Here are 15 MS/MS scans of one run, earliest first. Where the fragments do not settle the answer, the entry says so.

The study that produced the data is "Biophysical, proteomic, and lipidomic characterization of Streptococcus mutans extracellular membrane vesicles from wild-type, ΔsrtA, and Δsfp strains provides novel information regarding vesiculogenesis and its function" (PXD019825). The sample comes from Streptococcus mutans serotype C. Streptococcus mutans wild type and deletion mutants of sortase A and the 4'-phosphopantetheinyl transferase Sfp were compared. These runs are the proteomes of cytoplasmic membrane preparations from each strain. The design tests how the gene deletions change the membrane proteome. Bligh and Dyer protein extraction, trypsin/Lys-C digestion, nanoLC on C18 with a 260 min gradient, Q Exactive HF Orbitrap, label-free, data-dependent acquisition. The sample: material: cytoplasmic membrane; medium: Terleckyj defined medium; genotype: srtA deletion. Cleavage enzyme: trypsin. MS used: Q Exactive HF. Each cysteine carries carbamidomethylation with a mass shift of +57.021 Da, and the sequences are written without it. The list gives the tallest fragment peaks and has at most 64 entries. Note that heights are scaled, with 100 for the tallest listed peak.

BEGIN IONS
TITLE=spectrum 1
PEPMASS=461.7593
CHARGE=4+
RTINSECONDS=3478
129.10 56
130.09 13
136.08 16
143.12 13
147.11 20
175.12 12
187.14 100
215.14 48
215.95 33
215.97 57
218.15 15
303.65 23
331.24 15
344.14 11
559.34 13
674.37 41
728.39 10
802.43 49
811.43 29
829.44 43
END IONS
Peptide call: TLVNGKDTIVGADVEIAK isolated at M+1
Confidence: almost certain, 99%
PTMs: none | Intensity explained: 75% | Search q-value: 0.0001 | From protein: Transporter substrate-binding domain-containing protein (IGS65_004050, A0AAX1K4K2) | Neutral mass: 1843.008 Da (M+1 peak)
Peak assignments:
ion	m/z
y1-H2O	129.10
y1-NH3	130.09
y1	147.11
a2	187.14
b2	215.14
y2	218.15
y3	331.24
internal DVE	344.14
y5	559.34
y6	674.37
b7	728.39
y8	802.43
b8-H2O	811.43
b8	829.44

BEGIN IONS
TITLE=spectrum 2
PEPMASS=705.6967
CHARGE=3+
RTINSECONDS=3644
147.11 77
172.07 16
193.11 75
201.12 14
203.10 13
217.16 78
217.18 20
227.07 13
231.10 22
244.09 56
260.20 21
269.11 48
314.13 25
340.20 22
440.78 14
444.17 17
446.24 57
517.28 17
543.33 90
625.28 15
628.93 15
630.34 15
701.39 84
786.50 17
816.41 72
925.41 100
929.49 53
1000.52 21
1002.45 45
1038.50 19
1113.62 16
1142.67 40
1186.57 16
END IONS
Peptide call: DQQ[+0.9840]AIDKAMIALDGTPNKGK
Confidence: highly likely, 85%
PTMs: deamidation on Q3 | Intensity explained: 48% | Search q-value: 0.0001 | From protein: Enolase (eno, Q8DTS9) | Neutral mass: 2114.068 Da
Peak assignments:
ion	m/z
y1	147.11
b2-NH3	227.07
b2	244.09
internal PNK	340.20
b4	444.17
y5	543.33
y7	701.39
y8	816.41
y9	929.49
y19++	1000.52
b9	1002.45
y11	1113.62
b11	1186.57

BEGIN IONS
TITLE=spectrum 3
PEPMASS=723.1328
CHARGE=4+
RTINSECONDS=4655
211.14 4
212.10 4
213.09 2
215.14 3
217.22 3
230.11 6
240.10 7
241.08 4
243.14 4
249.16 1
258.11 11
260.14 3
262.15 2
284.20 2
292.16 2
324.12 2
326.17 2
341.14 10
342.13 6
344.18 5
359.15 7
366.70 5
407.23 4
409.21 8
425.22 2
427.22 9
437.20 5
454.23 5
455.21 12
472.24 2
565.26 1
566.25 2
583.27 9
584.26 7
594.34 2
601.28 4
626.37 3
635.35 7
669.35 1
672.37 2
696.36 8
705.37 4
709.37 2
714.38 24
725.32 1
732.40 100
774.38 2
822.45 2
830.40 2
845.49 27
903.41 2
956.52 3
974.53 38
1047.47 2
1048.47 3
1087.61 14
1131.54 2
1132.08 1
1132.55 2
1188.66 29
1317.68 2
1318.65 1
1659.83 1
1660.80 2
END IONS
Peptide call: GVMKPIPTLYKPLMSVDIETHEPYK isolated at M+3
Confidence: about even, 60%
Neutral mass: 2888.502 Da (M+3 peak)
Peak assignments:
ion	m/z
a3	260.14
y2-H2O	292.16
y3	407.23
b6	626.37
y6	774.38
y7	903.41
y9	1131.54
y9 13C	1132.55

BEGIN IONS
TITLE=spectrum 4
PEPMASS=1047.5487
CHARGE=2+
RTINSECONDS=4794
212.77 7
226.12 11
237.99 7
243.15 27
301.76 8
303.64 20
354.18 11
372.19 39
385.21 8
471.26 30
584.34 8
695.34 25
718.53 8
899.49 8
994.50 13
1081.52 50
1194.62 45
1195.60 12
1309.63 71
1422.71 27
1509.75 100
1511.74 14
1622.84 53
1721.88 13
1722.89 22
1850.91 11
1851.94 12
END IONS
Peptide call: NKEVISIDISGLEAGTQYR isolated at M+1
Confidence: almost certain, 99%
PTMs: none | Intensity explained: 84% | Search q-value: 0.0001 | From protein: ATP-dependent Clp protease ATP-binding subunit (IGS65_003420, A0AAX1K4C1) | Neutral mass: 2093.083 Da (M+1 peak)
Peak assignments:
ion	m/z
b2-NH3	226.12
b2	243.15
b3-H2O	354.18
b3	372.19
b4	471.26
b5	584.34
y6	695.34
b8	899.49
y9	994.50
y10	1081.52
y11	1194.62
y12	1309.63
y13	1422.71
y14	1509.75
y15	1622.84
y16	1721.88
y16 13C	1722.89

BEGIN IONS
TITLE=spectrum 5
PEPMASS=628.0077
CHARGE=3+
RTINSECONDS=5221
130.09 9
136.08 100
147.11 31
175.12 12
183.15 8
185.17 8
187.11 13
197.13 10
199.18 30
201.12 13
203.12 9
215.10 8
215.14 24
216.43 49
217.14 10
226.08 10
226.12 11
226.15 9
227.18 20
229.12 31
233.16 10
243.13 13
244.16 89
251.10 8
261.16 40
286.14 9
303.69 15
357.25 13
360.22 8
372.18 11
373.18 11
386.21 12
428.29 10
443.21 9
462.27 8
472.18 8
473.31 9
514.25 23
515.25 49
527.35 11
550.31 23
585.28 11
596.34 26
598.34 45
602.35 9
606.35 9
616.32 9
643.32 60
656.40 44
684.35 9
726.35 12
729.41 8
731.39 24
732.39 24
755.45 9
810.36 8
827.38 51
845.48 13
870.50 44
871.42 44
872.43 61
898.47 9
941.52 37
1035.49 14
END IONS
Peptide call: ILENQNDLADVEVALPK isolated at M+1
Confidence: almost certain, 99%
PTMs: none | Intensity explained: 33% | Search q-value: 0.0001 | From protein: ATP-dependent helicase/nuclease subunit A (addA, Q8DT76) | Neutral mass: 1881.001 Da (M+1 peak)
Peak assignments:
ion	m/z
y1-NH3	130.09
y1	147.11
a2	199.18
y2-H2O	226.15
b2	227.18
y2	244.16
internal ADV	286.14
y3	357.25
y4	428.29
internal DVEV	443.21
y9-H2O++	462.27
internal NQND	472.18
y5	527.35
y6	656.40
y7	755.45
b7-NH3	810.36
b7	827.38
y8	870.50
y9	941.52

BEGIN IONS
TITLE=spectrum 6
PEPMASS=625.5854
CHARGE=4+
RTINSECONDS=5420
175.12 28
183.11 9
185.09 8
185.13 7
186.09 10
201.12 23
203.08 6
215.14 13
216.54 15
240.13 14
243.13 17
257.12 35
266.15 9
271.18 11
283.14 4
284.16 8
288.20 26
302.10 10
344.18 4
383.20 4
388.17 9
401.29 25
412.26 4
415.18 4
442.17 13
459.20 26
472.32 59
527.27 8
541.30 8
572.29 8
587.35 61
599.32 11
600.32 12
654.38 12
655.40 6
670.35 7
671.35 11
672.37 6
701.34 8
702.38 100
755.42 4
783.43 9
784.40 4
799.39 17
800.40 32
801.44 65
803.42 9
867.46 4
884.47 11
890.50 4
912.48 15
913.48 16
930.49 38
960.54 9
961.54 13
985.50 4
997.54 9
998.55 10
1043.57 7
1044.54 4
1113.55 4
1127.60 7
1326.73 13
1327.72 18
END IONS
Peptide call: AGQMAIETIEKPSVIEVDDAIIR isolated at M+1
Confidence: almost certain, 99%
PTMs: none | Intensity explained: 62% | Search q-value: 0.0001 | From protein: Zinc-dependent alcohol dehydrogenase family protein (IGS65_009140, A0AAX1K303) | Neutral mass: 2498.312 Da (M+1 peak)
Peak assignments:
ion	m/z
y1	175.12
internal PS	185.09
internal AI	185.13
internal GQ	186.09
internal MA	203.08
internal TI	215.14
internal IE	243.13
b3	257.12
internal PSV-H2O	266.15
y2-NH3	271.18
internal PSV	284.16
y2	288.20
internal DDA	302.10
internal IET	344.18
b4	388.17
y3	401.29
internal KPSV	412.26
internal DDAI	415.18
b5-NH3	442.17
b5	459.20
y4	472.32
b6	572.29
y5	587.35
y6	702.38
y16-H2O++	890.50
y8-H2O	912.48
y8-H2O 13C	913.48
y8	930.49
y9	1043.57
y12	1326.73
y12 13C	1327.72

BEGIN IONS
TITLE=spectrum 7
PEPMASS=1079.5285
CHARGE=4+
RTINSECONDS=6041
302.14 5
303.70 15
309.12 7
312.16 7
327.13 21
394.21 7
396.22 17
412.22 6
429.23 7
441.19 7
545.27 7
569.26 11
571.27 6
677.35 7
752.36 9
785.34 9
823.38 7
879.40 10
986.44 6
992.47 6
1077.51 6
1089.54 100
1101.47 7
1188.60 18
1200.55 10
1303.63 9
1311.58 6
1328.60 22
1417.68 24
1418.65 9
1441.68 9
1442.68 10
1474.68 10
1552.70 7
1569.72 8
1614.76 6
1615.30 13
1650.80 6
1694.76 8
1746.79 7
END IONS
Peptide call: EQSLEDTIVAPAINPN[+0.9840]QEIWKKDEFDDVPLSDTQETAK
Confidence: about even, 50%
Close rivals: EQSLEDTIVAPAINPNQ[+0.9840]EIWKKDEFDDVPLSDTQETAK - less likely, 20%
Neutral mass: 4314.085 Da
Peak assignments under the best match:
ion	m/z
internal ETA	302.14
internal DVP	312.16
b3-H2O	327.13
internal PAIN	396.22
internal DTIV	429.23
b4-NH3	441.19
y10++	545.27
b5-H2O	569.26
y6	677.35
b7-H2O	785.34
y8	879.40
y10	1089.54
y11	1188.60
y12	1303.63
y24++	1417.68
y13	1418.65
y25++	1474.68
y28++	1615.30
y29++	1650.80
y15	1694.76

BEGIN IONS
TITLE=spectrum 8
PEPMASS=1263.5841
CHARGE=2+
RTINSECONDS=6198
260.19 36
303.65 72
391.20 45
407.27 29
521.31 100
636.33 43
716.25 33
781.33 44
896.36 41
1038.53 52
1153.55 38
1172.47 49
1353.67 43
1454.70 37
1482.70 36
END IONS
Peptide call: KFDTSSDDFESIDTSTLDNFIK isolated at M+1
Confidence: almost certain, 99%
PTMs: none | Intensity explained: 80% | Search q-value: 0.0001 | From protein: Mid-cell-anchored protein Z (mapZ, A0AAX1JZV0) | Neutral mass: 2525.154 Da (M+1 peak)
Peak assignments:
ion	m/z
y2	260.19
b3	391.20
y3	407.27
y4	521.31
y5	636.33
b7	781.33
b8	896.36
y9	1038.53
y10	1153.55
b10	1172.47
y12	1353.67
y13	1482.70

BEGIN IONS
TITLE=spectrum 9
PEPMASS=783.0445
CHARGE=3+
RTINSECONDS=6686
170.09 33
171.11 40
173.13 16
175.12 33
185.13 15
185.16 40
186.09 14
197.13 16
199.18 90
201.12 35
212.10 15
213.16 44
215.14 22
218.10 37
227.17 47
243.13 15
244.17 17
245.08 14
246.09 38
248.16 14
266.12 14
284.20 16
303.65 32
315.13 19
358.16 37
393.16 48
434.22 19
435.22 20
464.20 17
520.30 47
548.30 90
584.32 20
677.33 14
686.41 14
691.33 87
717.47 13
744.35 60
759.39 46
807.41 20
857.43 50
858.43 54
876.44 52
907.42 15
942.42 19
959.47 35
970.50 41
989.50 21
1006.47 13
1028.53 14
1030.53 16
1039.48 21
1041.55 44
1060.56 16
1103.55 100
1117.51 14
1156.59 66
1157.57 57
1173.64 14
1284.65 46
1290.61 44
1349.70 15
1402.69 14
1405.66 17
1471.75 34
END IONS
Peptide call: IGVTCTDEWKDALLCFYVR isolated at M+1
Confidence: almost certain, 99%
PTMs: only the fixed ones | Intensity explained: 22% | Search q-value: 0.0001 | From protein: Putative 3-methyladenine DNA glycosylase (IGS65_007405, A0AAX1K203) | Neutral mass: 2346.112 Da (M+1 peak)
Peak assignments:
ion	m/z
b2	171.11
y1	175.12
y4	584.32
y5	744.35
y6	857.43
y6 13C	858.43
y7	970.50
y8	1041.55
y9	1156.59
y10	1284.65

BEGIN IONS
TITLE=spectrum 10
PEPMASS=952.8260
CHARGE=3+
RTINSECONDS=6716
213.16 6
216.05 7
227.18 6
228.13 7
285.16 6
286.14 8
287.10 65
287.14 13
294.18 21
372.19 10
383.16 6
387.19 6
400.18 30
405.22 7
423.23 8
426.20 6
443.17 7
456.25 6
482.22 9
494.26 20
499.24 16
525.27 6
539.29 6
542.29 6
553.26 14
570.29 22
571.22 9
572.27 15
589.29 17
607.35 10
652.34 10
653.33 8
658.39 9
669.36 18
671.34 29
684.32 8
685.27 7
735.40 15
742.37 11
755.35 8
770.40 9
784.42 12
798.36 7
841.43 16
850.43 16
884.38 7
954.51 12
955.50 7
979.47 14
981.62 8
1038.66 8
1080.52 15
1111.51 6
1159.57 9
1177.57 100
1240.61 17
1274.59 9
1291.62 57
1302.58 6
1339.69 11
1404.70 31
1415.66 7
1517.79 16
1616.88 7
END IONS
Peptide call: NGDIVAVN[+0.9840]GITGQVIINPTEDQIAEFK
Confidence: highly likely, 90%
Close rivals: NGDIVAVNGITGQ[+0.9840]VIINPTEDQIAEFK - less likely, 10%
PTMs: deamidation on N8 | Intensity explained: 74% | From protein: Phosphoenolpyruvate-protein phosphotransferase (ptsI, P45595) | Neutral mass: 2855.456 Da
Peak assignments under the best match:
ion	m/z
internal IV	213.16
internal II	227.18
internal QV	228.13
internal GQV	285.16
internal GDI	286.14
b3	287.10
internal TGQ	287.14
y2	294.18
a4	372.19
b4-NH3	383.16
internal N[+0.9840]GIT	387.19
b4	400.18
y3-H2O	405.22
y3	423.23
internal PTED	443.17
b5-NH3	482.22
y4	494.26
b5	499.24
a6	542.29
b6-NH3	553.26
b6	570.29
y10++	589.29
y5	607.35
b7-NH3	652.34
b7	669.36
internal PTEDQI	684.32
y6	735.40
y7	850.43
y8	979.47
y9	1080.52
y10-H2O	1159.57
y10	1177.57
b13	1240.61
y11-NH3	1274.59
y11	1291.62
b14	1339.69
y12	1404.70
y13	1517.79

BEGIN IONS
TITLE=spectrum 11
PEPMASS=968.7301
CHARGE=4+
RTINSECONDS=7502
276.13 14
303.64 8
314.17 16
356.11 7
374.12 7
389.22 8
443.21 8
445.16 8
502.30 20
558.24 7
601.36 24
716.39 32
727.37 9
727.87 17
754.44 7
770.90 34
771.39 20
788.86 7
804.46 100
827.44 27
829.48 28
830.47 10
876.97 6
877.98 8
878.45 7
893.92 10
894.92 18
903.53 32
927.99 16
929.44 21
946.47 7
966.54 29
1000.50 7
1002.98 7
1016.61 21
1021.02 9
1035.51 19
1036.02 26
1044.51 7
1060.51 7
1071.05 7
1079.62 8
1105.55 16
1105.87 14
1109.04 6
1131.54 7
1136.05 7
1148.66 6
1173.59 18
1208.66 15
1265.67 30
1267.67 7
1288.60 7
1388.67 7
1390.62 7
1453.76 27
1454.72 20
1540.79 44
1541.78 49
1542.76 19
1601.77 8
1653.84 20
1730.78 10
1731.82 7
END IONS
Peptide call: LAEEDPTFRVETNVETGETVISGMGELHLDVLVDR isolated at M+1
Confidence: about even, 45%
Close rivals: LAEEDPTFR[+0.9840]VETNVETGETVISGMGELHLDVLVDR - less likely, 25%; LAEEDPTFRVETN[+0.9840]VETGETVISGMGELHLDVLVDR - less likely, 15%
From protein: Elongation factor G (fusA, Q8DVV4) | Neutral mass: 3870.891 Da (M+1 peak)
Peak assignments under the best match:
ion	m/z
b3	314.17
internal EED-H2O	356.11
internal EED	374.12
y3	389.22
b4	443.21
internal AEED	445.16
y4	502.30
b5	558.24
y5	601.36
y6	716.39
y13++	727.37
y13++ 13C	727.87
y14++	770.90
y15++	827.44
y7	829.48
y16++	876.97
y8	966.54
y20++	1071.05
y9	1079.62
y10	1208.66
y11	1265.67
b12	1388.67
y13	1453.76
y14	1540.79
b14	1601.77
y15	1653.84

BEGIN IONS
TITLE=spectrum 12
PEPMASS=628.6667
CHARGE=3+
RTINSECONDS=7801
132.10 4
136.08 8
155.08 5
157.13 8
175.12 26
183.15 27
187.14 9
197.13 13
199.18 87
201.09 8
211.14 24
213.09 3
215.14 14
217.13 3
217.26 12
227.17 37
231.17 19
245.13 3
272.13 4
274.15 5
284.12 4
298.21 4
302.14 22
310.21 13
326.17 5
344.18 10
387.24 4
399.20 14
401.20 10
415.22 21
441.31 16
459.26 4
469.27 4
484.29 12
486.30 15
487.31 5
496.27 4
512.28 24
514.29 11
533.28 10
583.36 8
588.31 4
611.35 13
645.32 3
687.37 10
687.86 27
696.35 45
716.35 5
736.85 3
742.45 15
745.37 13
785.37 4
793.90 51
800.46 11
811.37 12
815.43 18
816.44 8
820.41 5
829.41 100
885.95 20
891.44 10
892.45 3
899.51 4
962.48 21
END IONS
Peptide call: IIAPDTTILIDYMLNR, carrying a sodium ion in place of a proton (+21.982 Da) at an undetermined site
Confidence: highly likely, 90%
From protein: Adenylosuccinate lyase (purB, P72478) | Neutral mass: 1882.978 Da
Peak assignments:
ion	m/z
Y immonium	136.08
y1	175.12
internal TI-CO	187.14
internal TI-H2O	197.13
a2	199.18
internal PD	213.09
internal TI	215.14
b2	227.17
y2-NH3	272.13
internal APD	284.12
b3	298.21
internal TILI	441.31
y4	533.28
y11++	687.86
y5	696.35
y12-NH3++	736.85
y12++	745.37
y13++	793.90
y14-H2O++	820.41
y14++	829.41
y15++	885.95

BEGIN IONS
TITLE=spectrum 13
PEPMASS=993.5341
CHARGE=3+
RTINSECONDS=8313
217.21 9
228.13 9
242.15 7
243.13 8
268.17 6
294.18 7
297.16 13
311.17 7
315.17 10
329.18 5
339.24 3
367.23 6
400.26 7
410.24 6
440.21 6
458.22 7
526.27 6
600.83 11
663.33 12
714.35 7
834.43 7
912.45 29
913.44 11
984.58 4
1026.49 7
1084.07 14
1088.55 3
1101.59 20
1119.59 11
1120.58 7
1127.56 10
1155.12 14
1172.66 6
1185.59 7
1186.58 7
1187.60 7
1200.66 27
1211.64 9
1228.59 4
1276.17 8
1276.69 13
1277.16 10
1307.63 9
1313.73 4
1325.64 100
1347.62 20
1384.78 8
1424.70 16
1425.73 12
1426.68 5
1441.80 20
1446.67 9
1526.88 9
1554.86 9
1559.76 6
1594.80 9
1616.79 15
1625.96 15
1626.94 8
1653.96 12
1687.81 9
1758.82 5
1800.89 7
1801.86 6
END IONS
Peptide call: none found
Neutral mass: 2977.580 Da

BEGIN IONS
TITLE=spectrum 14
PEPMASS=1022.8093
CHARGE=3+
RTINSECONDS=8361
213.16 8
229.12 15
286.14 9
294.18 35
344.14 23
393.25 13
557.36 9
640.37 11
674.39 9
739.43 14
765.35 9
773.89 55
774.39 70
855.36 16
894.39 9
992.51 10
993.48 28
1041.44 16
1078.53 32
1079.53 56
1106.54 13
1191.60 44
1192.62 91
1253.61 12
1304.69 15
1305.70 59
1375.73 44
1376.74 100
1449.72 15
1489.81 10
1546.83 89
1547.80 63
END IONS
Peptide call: DLDYYNFEGSLTTPPCTEGVNWIVFK isolated at M+1
Confidence: about even, 50%
Close rivals: DLDYYN[+0.9840]FEGSLTTPPCTEGVNWIVFK - less likely, 35%
From protein: Carbonic anhydrase (IGS65_000765, A0AAX1K3I0) | Neutral mass: 3065.406 Da (M+1 peak)
Peak assignments under the best match:
ion	m/z
b2	229.12
internal EGV	286.14
y2	294.18
b3	344.14
y3	393.25
y13++	773.89
y13++ 13C	774.39
y10	1192.62
y12	1449.72

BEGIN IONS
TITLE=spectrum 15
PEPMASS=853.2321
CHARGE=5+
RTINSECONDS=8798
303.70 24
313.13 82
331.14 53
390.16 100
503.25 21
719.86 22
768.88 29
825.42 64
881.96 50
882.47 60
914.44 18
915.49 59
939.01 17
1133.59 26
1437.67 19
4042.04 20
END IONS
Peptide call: GSWIGEAIDSFLKQETSFPYEIIIVDDASTDHSVHIIK isolated at M+1
Confidence: about even, 55%
Neutral mass: 4261.124 Da (M+1 peak)
Peak assignments:
ion	m/z
b3-H2O	313.13
b3	331.14
internal PYE	390.16
y14++	768.88
y15++	825.42
y16++	881.96
y16++ 13C	882.47
y13	1437.67